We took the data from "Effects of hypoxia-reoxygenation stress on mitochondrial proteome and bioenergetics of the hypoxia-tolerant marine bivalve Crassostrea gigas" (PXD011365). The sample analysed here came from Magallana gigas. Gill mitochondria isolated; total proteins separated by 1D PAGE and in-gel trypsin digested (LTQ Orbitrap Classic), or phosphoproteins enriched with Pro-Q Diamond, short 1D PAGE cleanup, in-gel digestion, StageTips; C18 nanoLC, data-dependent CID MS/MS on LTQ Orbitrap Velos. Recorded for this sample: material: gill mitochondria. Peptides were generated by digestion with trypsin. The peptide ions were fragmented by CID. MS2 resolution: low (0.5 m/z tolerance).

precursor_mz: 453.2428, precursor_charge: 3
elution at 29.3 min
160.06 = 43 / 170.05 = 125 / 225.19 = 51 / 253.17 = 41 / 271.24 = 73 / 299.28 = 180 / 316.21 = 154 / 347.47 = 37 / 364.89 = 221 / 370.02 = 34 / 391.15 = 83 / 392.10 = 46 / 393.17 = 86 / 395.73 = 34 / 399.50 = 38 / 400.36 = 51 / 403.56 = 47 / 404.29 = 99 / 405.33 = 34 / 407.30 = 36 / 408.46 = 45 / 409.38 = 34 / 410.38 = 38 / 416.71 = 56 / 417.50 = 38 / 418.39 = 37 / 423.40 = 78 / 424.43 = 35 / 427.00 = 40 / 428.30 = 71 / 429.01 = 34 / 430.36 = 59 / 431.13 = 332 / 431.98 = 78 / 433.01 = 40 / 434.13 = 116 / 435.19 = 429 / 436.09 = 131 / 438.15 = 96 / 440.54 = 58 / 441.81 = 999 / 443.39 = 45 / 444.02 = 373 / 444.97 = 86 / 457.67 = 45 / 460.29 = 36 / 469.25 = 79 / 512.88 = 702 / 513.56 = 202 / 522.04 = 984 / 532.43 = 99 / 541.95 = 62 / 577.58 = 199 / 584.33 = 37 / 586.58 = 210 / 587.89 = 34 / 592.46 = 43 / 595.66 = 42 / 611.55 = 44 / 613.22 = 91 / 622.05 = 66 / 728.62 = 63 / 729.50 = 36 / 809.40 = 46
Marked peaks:
  404.29 y4
  532.43 y5
  728.62 y7
  364.89 y7²⁺
  429.01 y8²⁺
  522.04 y10²⁺
  586.58 y11²⁺
  512.88 y10-H2O²⁺
  577.58 y11-H2O²⁺
  613.22 b5-NH3
  316.21 b2 or y6²⁺
  405.33 y4 iso1
  729.50 y7 iso1
Suggested sequence: WEEGKPVQGSLK, probability 0.99
Chemical formula: C61H96N16O19; Monoisotopic mass: 1356.7038 Da; Neutral mass: 1356.707 Da; Order taken from the database: E3-G4, P6-V7, G9-K12